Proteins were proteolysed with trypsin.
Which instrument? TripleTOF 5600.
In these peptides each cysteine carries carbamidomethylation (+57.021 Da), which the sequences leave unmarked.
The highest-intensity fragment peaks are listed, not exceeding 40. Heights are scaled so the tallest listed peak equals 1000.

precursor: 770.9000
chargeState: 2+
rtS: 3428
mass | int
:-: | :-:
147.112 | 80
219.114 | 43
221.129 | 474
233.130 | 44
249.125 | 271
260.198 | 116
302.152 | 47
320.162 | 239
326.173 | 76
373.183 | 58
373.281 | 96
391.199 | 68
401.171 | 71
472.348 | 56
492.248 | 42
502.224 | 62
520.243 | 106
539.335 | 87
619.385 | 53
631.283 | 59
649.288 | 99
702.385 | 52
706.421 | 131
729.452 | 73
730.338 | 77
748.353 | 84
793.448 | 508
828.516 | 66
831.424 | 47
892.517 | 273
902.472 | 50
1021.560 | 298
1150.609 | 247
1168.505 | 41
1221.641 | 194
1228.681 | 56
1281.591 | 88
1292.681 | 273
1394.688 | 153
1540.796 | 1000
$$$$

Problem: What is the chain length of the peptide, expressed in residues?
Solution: Peptide length = 14 residues.

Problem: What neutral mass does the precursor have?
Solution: Evaluating 2 × (m/z − 1.00728) gives 1539.785 Da.

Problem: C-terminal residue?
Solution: K (lysine).

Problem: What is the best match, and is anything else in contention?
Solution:
* TFAAEEVSSM[+15.9949]VLIK [almost certain]

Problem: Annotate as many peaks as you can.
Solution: 147.112 y1; 219.114 internal FA; 221.129 a2; 249.125 b2; 260.198 y2; 302.152 b3-H2O; 320.162 b3; 373.183 b4-H2O; 373.281 y3; 391.199 b4; 472.348 y4; 492.248 a5; 502.224 b5-H2O; 520.243 b5; 619.385 y5; 649.288 b6; 706.421 y6; 729.452 y7-CH4SO; 730.338 b7-H2O; 748.353 b7; 793.448 y7; 828.516 y8-CH4SO; 892.517 y8; 1021.560 y9; 1150.609 y10; 1168.505 b11; 1221.641 y11; 1228.681 y12-CH4SO; 1281.591 b12; 1292.681 y12; 1394.688 b13; 1540.796 p

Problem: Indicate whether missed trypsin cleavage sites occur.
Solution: No, none.